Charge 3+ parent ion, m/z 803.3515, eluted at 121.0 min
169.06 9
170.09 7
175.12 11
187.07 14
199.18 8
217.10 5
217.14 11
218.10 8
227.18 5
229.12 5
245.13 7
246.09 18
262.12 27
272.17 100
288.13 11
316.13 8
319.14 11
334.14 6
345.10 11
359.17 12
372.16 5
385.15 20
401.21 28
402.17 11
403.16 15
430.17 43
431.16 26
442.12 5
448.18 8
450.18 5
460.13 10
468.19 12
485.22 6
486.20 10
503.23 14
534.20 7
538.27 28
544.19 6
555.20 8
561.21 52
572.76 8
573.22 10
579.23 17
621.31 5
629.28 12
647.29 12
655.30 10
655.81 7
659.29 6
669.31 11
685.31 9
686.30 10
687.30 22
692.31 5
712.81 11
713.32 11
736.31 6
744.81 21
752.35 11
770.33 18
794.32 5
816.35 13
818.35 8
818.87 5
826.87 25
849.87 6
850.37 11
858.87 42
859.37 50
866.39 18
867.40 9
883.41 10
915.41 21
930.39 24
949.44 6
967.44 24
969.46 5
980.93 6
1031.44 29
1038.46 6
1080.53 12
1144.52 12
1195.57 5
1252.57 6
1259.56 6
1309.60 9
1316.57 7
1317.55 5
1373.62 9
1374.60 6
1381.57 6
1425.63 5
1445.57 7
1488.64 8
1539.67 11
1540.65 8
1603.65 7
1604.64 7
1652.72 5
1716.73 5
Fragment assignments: [(169.06, "b2-H2O"), (175.12, "y1"), (187.07, "b2"), (199.18, "IL-CO internal"), (217.14, "MI-CO internal"), (218.10, "NM-CO internal"), (227.18, "IL internal"), (229.12, "LD internal"), (245.13, "MI internal"), (246.09, "NM internal"), (262.12, "FN internal"), (272.17, "y2"), (316.13, "b3-H2O"), (319.14, "GFN internal"), (334.14, "b3"), (345.10, "DDGG internal"), (359.17, "NMI internal"), (401.21, "y3"), (430.17, "b4-H2O"), (431.16, "b4-NH3"), (448.18, "b4"), (450.18, "GFNM internal"), (538.27, "y4"), (561.21, "b5-H2O"), (572.76, "y9^2"), (579.23, "b5"), (655.30, "y12-CH4SO^2"), (669.31, "y5"), (687.30, "y12^2"), (692.31, "b6"), (712.81, "y13-CH4SO^2"), (713.32, "y13-CH4SO^2 iso1"), (744.81, "y13^2"), (752.35, "y6-CH4SO"), (816.35, "y6"), (826.87, "y15-CH4SO^2"), (849.87, "y15-H2O^2"), (850.37, "y15-H2O^2 iso1"), (858.87, "y15^2"), (859.37, "y15^2 iso1"), (866.39, "y7-CH4SO"), (883.41, "y16-CH4SO^2"), (915.41, "y16^2"), (930.39, "y7"), (967.44, "y8-CH4SO"), (980.93, "y17^2"), (1031.44, "y8"), (1080.53, "y9-CH4SO"), (1144.52, "y9"), (1252.57, "y11-CH4SO"), (1259.56, "y10"), (1309.60, "y12-CH4SO"), (1316.57, "y11"), (1603.65, "y14"), (1604.64, "y14 iso1"), (1652.72, "y15-CH4SO"), (1716.73, "y15")]
First choice: EGFNMILDDGGDLTNM[+15.9949]MHEPR (tentative); or EGFNMILDDGGDLTNMM[+15.9949]HEPR (tentative)
The peaks do not settle the modification site.
From protein: Adenosylhomocysteinase (ahcY, Q6MNC0); Location: 150-170; Species: Bdellovibrio bacteriovorus; Measured neutral mass: 2407.033 Da

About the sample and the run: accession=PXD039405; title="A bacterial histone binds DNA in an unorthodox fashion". Sample details: organism: Bdellovibrio bacteriovorus; material: cells; extract: whole cell extract; method: Q Exactive, HCD, 120 min gradient. Proteolysis was carried out with trypsin. Acquired with HCD fragmentation.